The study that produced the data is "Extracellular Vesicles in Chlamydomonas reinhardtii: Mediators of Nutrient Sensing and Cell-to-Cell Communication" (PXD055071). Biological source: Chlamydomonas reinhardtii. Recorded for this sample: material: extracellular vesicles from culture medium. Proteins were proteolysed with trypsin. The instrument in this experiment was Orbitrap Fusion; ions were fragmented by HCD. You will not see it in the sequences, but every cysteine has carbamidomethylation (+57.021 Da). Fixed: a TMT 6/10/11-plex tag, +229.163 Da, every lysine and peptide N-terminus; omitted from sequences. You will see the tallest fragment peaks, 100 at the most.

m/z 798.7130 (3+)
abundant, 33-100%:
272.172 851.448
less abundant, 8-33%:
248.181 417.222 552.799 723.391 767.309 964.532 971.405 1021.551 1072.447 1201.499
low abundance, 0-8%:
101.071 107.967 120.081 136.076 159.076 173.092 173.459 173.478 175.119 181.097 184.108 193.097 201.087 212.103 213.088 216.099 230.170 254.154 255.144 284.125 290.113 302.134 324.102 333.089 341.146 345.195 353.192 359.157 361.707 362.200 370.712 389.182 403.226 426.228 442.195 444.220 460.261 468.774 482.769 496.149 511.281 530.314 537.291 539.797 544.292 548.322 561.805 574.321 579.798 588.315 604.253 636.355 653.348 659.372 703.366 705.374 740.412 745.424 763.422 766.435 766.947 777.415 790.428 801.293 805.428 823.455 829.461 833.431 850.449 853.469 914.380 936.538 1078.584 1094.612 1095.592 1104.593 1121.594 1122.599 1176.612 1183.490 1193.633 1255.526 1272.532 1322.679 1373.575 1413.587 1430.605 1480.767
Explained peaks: no assignments
Proposed peptides: unassigned
Precursor neutral mass: 2393.117 Da